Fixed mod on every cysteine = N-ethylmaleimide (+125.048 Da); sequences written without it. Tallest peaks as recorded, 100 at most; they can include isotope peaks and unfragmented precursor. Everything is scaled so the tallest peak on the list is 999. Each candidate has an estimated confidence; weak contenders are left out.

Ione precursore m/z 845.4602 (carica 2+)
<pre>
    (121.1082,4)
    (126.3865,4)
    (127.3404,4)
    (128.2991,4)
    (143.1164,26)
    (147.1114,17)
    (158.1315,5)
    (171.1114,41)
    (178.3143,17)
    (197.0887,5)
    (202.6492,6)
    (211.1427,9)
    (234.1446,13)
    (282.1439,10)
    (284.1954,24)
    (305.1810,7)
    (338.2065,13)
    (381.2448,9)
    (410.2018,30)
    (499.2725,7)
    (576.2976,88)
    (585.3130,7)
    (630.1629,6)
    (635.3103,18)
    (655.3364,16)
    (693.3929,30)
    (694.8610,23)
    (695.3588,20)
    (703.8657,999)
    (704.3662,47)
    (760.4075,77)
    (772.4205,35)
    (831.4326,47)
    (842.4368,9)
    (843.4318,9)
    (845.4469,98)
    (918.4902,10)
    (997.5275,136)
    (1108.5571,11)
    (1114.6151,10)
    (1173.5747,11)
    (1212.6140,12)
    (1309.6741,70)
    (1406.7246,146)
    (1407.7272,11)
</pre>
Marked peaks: 147.11 (y1); 234.14 (y2); 305.18 (y3); 576.30 (y6); 772.42 (y8); 997.53 (y10); 499.27 (y10^2+); 1212.61 (y12); 1309.67 (y13); 655.34 (y13^2+); 1406.72 (y14); 703.87 (y14^2+); 760.41 (y15^2+); 171.11 (b2); 284.20 (b3); 381.24 (b4); 693.39 (b7); 918.49 (b9); 1114.62 (b11); 1108.56 (y11-17); 694.86 (y14-18^2+); 143.12 (a2); 211.14 (int(LP)); 282.14 (int(PPS)); 410.20 (int(PPSQ)); 635.31 (int(PPSQPQ)); 695.36 (y14-18^2+ 13C); 704.37 (y14^2+ 13C); 1407.73 (y14 13C)
Putative peptide: AVLPPSQPQPVPSSASK (prob. 99%)
Mods: none | Chemical formula: C75H124N20O24 | Precursor error: -2.3 ppm | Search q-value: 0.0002 | Source protein: BY PROTMAP: gi|647394383|emb|CDR35612.1| RHTO0S01e03246g1_1 [Rhodosporidium toruloides] (FGENESH: predicted gene_10.214, A0A0K3CQN2) | Location: 207-223 | Protein's organism: Rhodotorula toruloides | Order not shown by the fragments: A1-V2, S6-Q7, P8-Q9, P10-V11, P12-S14

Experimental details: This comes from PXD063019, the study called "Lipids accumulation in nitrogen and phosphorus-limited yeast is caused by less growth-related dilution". Organisms in this study: Yarrowia lipolytica and Rhodotorula toruloides. Sample details: strain: IFO0880; material: cells; method: label-free data-dependent acquisition, Orbitrap Fusion Lumos. Cleavage enzyme: trypsin. Peptide fragmentation: HCD.